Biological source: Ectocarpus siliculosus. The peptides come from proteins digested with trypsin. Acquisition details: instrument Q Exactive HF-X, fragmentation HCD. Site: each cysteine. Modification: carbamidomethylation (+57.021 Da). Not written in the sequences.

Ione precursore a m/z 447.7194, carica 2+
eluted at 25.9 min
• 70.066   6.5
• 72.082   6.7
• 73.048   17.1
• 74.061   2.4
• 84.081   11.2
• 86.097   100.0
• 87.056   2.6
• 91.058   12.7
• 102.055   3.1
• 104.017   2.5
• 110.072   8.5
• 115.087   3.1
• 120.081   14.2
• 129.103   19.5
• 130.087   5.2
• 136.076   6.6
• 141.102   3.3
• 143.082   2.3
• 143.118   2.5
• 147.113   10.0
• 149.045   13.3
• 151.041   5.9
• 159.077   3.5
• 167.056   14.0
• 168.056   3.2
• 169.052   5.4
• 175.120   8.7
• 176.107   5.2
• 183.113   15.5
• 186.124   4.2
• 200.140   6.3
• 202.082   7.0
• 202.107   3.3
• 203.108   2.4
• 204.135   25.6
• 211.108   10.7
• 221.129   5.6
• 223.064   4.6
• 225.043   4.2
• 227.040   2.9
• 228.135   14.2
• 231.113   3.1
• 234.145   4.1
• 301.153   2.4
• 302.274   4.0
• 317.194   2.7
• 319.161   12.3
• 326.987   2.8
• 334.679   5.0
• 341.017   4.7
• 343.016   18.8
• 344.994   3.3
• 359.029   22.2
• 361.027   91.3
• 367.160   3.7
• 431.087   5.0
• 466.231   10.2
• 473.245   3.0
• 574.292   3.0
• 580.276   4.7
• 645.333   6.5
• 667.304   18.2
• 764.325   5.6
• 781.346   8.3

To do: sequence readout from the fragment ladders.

A neutral mass of 893.424 Da follows from the precursor at m/z 447.7194 with charge 2+.

The y series is read from the C-terminus and starts from water plus a proton (19.018):
y1 147.113: +128.095 = K
y2 204.135: +57.022 = G
y3 319.161: +115.026 = D
y4 466.231: +147.070 = F
y5 580.276: +114.045 = N
y6 667.304: +87.028 = S
y7 781.346: +114.042 = N
Delta (MH+ - last y): 113.09 = L/I

The matched sequence, LNSNFDGK, has a theoretical mass of 893.424 Da. These steps cannot tell L from I.

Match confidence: high, 99%
Fragment matches: [(84.081, "immonium K-NH3"), (86.097, "immonium L/I"), (87.056, "immonium N"), (120.081, "immonium F"), (129.103, "y1-H2O"), (130.087, "y1-NH3"), (147.113, "y1"), (186.124, "y2-H2O"), (200.140, "a2"), (204.135, "y2"), (211.108, "b2-NH3"), (228.135, "b2"), (301.153, "y3-H2O"), (319.161, "y3"), (466.231, "y4"), (580.276, "y5"), (667.304, "y6"), (764.325, "y7-NH3"), (781.346, "y7")]